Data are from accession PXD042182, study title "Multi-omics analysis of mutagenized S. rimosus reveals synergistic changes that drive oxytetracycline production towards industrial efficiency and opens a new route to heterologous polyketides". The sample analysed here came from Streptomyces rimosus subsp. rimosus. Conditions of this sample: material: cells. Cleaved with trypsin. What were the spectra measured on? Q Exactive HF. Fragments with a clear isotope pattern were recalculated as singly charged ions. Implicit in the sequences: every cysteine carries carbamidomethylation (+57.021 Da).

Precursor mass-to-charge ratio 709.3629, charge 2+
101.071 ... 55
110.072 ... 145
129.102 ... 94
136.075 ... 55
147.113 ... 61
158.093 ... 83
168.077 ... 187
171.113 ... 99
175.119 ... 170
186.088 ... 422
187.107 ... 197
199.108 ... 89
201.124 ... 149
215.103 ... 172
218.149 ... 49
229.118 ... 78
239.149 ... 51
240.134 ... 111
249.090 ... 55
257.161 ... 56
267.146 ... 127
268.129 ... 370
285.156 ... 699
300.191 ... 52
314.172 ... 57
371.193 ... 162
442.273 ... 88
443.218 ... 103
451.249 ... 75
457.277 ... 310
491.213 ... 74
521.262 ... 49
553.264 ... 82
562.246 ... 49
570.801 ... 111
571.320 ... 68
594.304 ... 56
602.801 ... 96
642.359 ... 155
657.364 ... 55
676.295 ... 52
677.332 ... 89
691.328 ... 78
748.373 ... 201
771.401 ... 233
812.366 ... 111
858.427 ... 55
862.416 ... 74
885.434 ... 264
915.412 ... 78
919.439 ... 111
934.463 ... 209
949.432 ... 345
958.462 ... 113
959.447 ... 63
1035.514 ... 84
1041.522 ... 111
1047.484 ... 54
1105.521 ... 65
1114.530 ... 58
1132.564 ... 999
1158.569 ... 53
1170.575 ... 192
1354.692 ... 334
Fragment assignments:
  175.119 y1 +R
  862.416 y9
  919.439 y10 +G
  1047.484 y11 +Q
  187.107 b2 +SV
  300.191 b3 +L
  158.093 y1-NH3
  101.071 imm(Q)
  136.075 imm(Y)
Ranked matches:
  SVLAQGPAYGNAGGR, probability 0.90
Modifications: none
Formula: C60H96N20O20
Calculated mass: 1416.7110 Da
Intensity explained: 9%
Bonds covered: 6 of 14
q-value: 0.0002
Measured neutral mass: 1416.711 Da
Apparently also in the isolation window: QGVPTYEANPAAAK, 2+, precursor 708.86. Ions: y1 147.113, b2 186.088, y2 218.149, b3 285.156, y5 457.277, y6 571.320, y7 642.359, y8 771.401, y9 934.463, y10 1035.514, y11 1132.564